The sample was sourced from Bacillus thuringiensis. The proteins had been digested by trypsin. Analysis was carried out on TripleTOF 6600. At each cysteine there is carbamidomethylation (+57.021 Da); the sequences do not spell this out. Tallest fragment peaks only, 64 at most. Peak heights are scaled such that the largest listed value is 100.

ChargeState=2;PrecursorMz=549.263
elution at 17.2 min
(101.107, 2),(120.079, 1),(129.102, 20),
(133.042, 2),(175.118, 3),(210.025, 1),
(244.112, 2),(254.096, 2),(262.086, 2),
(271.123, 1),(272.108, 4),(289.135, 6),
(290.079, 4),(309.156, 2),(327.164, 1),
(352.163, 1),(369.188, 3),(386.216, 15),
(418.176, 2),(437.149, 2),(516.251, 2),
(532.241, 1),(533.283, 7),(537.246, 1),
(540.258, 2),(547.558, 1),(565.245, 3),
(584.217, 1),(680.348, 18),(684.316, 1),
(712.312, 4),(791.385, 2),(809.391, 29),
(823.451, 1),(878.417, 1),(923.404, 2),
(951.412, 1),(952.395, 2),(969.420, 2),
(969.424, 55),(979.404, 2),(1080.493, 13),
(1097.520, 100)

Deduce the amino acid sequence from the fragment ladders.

The 2+ precursor ion, m/z 549.263, has neutral mass 1096.511 Da.

y ladder, starting at 19.018 for water plus a proton, read from the C-terminus:
y1 175.118: +156.100 = R
y3 386.216: +211.098 = a gap that could be N + P
y4 533.283: +147.067 = F
y5 680.348: +147.065 = F
y6 809.391: +129.043 = E
y7 969.424: +160.033 = C(+57.02)
Delta mass, final y ion to intact peptide (MH+): 128.09 = K

b series read N-terminus first; origin at a proton (1.007):
b2 289.135: +288.128 = a gap that could be C(+57.02) + K
b3 418.176: +129.041 = E
b4 565.245: +147.069 = F
b5 712.312: +147.067 = F
b7 923.404: +211.092 = a gap that could be N + P
From: last b ion; to: whole peptide (MH+ - H2O); difference: 156.10 = R

These steps get as far as KCEFF[gap 211.092]R, leaving the gaps open.

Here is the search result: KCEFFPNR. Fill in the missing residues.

PN weighs 211.096, for the gap of 211.092.
Peptide mass: 1096.512 Da (calculated).

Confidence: high
Annotation: a1 101.107 | immonium F 120.079 | immonium C(cam) 133.042 | y1 175.118 | internal CE-CO 262.086 | b2-H2O 271.123 | b2-NH3 272.108 | b2 289.135 | internal CE 290.079 | y3-NH3 369.188 | y3 386.216 | b3 418.176 | internal CEF 437.149 | y4-NH3 516.251 | y4 533.283 | a4 537.246 | prec-H2O²⁺ 540.258 | b4 565.245 | internal CEFF 584.217 | y5 680.348 | a5 684.316 | b5 712.312 | y6-H2O 791.385 | y6 809.391 | b7 923.404 | y7-H2O 951.412 | y7-NH3 952.395 | y7 969.424 | prec 1097.520